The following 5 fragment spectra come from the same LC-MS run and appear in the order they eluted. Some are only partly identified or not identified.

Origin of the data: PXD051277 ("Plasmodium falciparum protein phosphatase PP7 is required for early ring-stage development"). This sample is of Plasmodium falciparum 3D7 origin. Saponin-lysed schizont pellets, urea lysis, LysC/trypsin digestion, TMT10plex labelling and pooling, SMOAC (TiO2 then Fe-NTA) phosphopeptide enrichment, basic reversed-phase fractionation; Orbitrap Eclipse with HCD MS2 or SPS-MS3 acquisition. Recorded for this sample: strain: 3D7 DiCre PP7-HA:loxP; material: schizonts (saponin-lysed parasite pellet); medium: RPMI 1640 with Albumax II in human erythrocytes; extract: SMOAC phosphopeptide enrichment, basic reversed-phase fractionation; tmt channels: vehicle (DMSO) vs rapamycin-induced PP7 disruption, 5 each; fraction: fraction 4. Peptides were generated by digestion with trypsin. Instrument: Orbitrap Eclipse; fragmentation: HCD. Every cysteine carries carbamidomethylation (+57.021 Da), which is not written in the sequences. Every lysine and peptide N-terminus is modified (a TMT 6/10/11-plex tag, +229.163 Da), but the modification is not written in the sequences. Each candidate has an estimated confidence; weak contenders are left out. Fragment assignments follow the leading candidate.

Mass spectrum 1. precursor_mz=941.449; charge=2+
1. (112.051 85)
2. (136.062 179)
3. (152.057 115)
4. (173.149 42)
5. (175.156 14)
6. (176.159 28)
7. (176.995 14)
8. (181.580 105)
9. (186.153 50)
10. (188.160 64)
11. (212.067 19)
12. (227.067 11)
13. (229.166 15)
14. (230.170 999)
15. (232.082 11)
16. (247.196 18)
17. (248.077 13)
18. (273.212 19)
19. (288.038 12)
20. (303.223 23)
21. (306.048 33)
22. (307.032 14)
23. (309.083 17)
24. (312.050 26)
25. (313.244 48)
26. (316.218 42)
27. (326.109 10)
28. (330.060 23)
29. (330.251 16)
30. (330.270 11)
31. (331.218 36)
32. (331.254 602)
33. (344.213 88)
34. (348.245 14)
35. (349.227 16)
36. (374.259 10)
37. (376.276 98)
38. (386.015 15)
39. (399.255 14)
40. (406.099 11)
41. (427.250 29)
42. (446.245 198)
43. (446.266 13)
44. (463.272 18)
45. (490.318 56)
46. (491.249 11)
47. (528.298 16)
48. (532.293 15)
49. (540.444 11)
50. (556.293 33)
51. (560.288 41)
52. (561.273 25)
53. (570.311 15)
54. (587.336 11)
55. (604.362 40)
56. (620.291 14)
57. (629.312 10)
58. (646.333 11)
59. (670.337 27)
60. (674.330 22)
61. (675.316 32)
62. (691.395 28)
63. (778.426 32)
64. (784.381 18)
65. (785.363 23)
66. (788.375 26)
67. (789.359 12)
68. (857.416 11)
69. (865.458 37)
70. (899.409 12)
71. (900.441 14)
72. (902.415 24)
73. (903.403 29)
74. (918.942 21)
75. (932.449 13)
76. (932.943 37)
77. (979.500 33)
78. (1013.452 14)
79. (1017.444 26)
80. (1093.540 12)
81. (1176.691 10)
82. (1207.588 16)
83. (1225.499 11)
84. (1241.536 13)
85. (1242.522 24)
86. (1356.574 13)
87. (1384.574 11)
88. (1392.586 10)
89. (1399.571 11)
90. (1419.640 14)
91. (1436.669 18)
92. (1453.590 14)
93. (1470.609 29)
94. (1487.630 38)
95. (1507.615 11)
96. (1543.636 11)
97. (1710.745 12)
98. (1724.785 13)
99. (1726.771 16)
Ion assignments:
376.28	y1 +K
490.32	y2 +N
604.36	y3 +N
691.40	y4 +S
778.43	y5 +S
865.46	y6 +S
979.50	y7 +N
1093.54	y8 +N
1207.59	y9 +N
1436.67	y11 +NN(+0.98)
331.22	b1 +T
446.25	b2 +D
560.29	b3 +N
675.32	b4 +N(+0.98)
789.36	b5 +N
903.40	b6 +N
1017.44	b7 +N
1392.59	b11
587.34	y3-NH3
1419.64	y11-NH3
303.22	a1
532.29	a3
932.45	parent-H2O^2
932.94	parent-NH3^2
230.17	cleaved tag
Best hit: TDNN(+0.98)NNNSSSNNK, 75%; alternatively TDNNN(+0.98)NNSSSNNK, 10%; alternatively TDN(+0.98)NNNNSSSNNK, 10%
The peaks do not settle the modification site.
Taxon: Plasmodium falciparum

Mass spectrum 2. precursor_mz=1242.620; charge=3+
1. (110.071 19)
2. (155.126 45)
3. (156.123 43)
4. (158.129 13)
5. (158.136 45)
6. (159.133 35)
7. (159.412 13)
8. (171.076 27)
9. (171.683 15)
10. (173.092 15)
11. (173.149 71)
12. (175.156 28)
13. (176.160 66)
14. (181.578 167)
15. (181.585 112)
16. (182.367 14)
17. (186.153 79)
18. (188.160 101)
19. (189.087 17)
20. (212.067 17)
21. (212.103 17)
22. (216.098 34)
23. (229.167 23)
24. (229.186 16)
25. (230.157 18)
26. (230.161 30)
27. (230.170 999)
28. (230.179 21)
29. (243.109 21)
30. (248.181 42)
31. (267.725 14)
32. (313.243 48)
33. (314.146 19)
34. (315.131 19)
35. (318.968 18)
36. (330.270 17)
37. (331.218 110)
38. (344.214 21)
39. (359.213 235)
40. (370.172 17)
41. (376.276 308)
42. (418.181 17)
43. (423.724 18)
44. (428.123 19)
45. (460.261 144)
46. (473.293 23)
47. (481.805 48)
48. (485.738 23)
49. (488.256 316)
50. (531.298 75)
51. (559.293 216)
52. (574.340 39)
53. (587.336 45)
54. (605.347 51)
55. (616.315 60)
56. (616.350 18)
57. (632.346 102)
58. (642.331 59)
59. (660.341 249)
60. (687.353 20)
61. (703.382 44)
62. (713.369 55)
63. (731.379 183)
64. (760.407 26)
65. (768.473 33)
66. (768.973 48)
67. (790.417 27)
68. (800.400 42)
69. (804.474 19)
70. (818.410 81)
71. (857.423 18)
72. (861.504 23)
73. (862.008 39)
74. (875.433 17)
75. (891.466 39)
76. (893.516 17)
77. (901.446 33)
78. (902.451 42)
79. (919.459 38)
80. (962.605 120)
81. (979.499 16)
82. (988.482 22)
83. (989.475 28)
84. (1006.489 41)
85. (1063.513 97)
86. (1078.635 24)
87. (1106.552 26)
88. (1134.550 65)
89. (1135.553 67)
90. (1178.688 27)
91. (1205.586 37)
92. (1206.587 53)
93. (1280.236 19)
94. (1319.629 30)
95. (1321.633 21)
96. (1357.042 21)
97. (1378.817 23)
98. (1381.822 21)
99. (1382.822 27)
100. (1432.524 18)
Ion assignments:
376.28	y1 +K
605.35	y3 +ND
962.61	y4 +K
481.81	y4^2
1178.69	y6 +TD
768.47	y7^2 +K
861.50	y9^2 +AD
359.21	b1 +E
488.26	b2 +E
559.29	b3 +A
660.34	b4 +T
731.38	b5 +A
818.41	b6 +S
919.46	b7 +T
1006.49	b8 +S
1063.51	b9 +G
1134.55	b10 +A
1205.59	b11 +A
1319.63	b12 +N
473.29	y2-H2O
587.34	y3-H2O
642.33	b4-H2O
713.37	b5-H2O
800.40	b6-H2O
901.45	b7-H2O
988.48	b8-H2O
331.22	a1
460.26	a2
531.30	a3
632.35	a4
703.38	a5
790.42	a6
891.47	a7
1106.55	a10
171.08	internal ST-H2O
173.09	internal AT
189.09	internal ST
216.10	internal SGA
243.11	internal NQ
314.15	internal ANQ
574.34	internal DKT
230.17	cleaved tag
768.97	y7^2 13C
862.01	y9^2 13C
902.45	b7-H2O 13C
1135.55	b10 13C
1206.59	b11 13C
Best hit: EEATASTSGAANQT(+79.97)TGTDADKTDKNDK as its M+2 isotope, 40%; alternatively EEATASTSGAANQTT(+79.97)GTDADKTDKNDK as its M+2 isotope, 30%; alternatively EEATASTSGAANQTTGT(+79.97)DADKTDKNDK as its M+2 isotope, 25%
The peaks do not settle the modification site.
Taxon: Plasmodium falciparum

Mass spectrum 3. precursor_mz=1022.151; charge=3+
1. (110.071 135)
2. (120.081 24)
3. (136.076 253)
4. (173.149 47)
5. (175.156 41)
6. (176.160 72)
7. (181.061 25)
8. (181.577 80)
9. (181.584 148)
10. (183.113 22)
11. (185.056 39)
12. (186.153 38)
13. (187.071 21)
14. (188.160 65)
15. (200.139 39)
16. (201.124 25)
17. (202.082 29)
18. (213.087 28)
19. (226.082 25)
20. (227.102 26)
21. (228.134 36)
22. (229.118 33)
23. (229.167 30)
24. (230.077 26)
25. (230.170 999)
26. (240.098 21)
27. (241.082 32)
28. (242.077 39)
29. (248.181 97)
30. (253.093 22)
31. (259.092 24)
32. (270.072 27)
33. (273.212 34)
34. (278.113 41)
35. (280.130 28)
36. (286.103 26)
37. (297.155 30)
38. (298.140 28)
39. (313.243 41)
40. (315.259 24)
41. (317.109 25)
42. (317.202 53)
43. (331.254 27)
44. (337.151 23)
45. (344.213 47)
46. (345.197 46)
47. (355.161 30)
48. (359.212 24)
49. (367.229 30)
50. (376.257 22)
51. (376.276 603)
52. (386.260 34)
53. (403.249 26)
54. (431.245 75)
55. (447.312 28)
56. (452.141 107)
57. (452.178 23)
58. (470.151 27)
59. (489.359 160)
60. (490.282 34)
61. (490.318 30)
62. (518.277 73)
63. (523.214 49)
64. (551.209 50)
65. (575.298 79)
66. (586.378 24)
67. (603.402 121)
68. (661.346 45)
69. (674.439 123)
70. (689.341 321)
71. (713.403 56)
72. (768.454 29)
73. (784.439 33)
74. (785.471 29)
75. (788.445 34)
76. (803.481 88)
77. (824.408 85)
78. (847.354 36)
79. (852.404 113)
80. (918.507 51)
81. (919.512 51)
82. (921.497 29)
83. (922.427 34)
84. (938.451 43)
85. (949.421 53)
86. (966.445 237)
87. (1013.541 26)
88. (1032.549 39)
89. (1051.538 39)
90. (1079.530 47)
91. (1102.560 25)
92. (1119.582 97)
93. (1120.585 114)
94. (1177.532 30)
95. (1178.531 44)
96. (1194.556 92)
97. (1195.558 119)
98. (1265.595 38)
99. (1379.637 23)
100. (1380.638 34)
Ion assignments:
376.28	y1 +K
489.36	y2 +L
603.40	y3 +N
674.44	y4 +A
803.48	y5 +E
918.51	y6 +D
1032.55	y7 +N
1119.58	y8 +S
317.20	b1 +S
431.25	b2 +N
518.28	b3 +S
575.30	b4 +G
689.34	b5 +N
852.40	b6 +Y
966.45	b7 +N
1079.53	b8 +I
1194.56	b9 +D
1265.60	b10 +A
1379.64	b11 +N
586.38	y3-NH3
785.47	y5-H2O
1102.56	y8-NH3
949.42	b7-NH3
1177.53	b9-NH3
403.25	a2
490.28	a3
661.35	a5
824.41	a6
938.45	a7
1051.54	a8
183.11	internal IS-H2O
187.07	internal DA
200.14	internal NI-CO
201.12	internal IS
202.08	internal NS
228.13	internal NI
229.12	internal ID
230.08	internal ND
278.11	internal NY
317.11	internal SND
136.08	immonium Y
230.17	cleaved tag
919.51	y6 13C
1120.59	y8 13C
1178.53	b9-NH3 13C
1195.56	b9 13C
1380.64	b11 13C
Best hit: SNSGNYNIDANLS(+79.97)DGISNDEANLK as its M+1 isotope, 98%
Chemical formula: C118[13C]8H202N33[15N]2O51P
Taxon: Plasmodium falciparum
Residues whose order the peaks leave open: L12-I16

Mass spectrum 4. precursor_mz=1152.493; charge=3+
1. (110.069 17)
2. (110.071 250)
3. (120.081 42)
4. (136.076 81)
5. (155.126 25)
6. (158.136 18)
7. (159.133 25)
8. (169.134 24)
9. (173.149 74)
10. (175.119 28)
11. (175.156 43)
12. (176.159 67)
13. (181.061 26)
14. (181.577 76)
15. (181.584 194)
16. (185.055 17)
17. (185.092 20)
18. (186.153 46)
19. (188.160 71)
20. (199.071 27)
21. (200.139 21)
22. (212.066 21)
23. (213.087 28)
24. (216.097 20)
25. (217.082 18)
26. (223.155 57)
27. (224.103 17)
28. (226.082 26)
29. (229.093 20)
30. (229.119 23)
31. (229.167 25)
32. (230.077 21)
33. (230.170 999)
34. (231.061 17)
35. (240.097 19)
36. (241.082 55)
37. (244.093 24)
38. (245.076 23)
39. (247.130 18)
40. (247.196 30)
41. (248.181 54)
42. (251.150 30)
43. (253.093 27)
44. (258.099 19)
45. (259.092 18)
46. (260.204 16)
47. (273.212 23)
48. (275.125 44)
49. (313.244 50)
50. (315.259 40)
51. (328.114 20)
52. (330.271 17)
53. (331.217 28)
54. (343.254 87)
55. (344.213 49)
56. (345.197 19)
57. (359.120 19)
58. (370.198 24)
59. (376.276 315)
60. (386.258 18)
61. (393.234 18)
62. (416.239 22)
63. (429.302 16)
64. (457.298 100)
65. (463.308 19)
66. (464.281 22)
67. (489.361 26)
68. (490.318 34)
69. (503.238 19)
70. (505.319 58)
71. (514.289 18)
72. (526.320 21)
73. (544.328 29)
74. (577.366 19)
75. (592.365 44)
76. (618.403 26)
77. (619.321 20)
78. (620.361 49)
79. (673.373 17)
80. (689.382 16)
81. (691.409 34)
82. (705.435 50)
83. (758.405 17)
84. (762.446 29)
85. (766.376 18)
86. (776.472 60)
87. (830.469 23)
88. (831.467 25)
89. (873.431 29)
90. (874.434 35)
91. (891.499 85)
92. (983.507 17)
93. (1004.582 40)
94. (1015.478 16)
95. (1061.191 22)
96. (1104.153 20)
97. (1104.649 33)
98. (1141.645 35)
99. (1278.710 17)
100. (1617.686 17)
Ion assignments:
376.28	y1 +K
505.32	y2 +E
618.40	y3 +L
705.44	y4 +S
776.47	y5 +A
891.50	y6 +D
1004.58	y7 +I
1141.65	y8 +H
1278.71	y9 +H
689.38	y10^2 +V
343.25	b1 +L
457.30	b2 +N
620.36	b3 +Y
344.21	y4-H2O^2
315.26	a1
429.30	a2
592.37	a3
503.24	internal HHID
110.07	immonium H
136.08	immonium Y
230.17	cleaved tag
Best hit: LNYS(+79.97)S(+79.97)DAT(+79.97)NNMDDAPVHHIDASLEK, 80%

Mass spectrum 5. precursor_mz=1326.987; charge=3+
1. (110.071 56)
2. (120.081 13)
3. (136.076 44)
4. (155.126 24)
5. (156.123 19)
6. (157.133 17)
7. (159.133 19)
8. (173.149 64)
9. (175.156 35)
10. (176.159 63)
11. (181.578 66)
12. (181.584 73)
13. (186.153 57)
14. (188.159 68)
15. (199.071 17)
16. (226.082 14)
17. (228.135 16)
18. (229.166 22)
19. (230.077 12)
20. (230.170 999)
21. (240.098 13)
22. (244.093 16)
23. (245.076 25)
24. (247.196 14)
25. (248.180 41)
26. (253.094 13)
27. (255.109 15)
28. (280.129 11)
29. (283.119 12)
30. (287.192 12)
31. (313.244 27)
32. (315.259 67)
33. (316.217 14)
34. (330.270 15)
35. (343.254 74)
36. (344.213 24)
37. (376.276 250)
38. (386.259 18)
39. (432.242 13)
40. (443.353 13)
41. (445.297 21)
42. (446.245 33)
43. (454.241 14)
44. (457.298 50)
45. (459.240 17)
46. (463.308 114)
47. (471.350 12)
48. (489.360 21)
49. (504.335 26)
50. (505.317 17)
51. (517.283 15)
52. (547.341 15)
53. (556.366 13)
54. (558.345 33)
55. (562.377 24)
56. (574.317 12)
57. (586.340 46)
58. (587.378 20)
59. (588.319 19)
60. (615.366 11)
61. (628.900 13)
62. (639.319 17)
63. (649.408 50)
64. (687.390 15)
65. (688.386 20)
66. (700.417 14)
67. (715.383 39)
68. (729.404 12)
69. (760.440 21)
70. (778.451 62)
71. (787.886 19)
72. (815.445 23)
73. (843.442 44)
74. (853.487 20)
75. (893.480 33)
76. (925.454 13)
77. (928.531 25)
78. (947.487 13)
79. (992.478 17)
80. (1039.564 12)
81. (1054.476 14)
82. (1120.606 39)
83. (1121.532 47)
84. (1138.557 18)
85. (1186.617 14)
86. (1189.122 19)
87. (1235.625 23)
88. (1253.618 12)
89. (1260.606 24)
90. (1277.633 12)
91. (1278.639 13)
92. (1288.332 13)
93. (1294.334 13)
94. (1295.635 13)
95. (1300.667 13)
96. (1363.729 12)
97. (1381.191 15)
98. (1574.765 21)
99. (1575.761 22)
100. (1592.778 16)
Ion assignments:
376.28	y1 +K
463.31	y2 +S
562.38	y3 +V
649.41	y4 +S
778.45	y5 +E
893.48	y6 +D
1120.61	y8 +NL
1235.63	y9 +D
853.49	y11^2 +KL
343.25	b1 +I
457.30	b2 +N
586.34	b3 +E
715.38	b4 +E
843.44	b5 +Q
1121.53	b7 +YD
1277.63	b8 +R
639.32	b8^2
445.30	y2-H2O
760.44	y5-H2O
1260.61	b8-NH3
1574.77	b11-H3PO4
787.89	b11-H3PO4^2
315.26	a1
558.35	a3
687.39	a4
815.45	a5
700.42	internal INDK
136.08	immonium Y
230.17	cleaved tag
1278.64	b8 13C
1575.76	b11-H3PO4 13C
Best hit: INEEQYDRLS(+79.97)DEEINDKLDNLDESVSK as its M+1 isotope, 90%; alternatively INEEQYDRLS(+79.97)DEEIN(+0.98)DKLDNLDESVSK, 10%
Either deamidation, or the instrument picked a heavier isotope.
Chemical formula: C157[13C]12H273N39[15N]3O65P
Taxon: Plasmodium falciparum
Residues whose order the peaks leave open: Y6-D7, L9-D16, K17-L18, N20-L21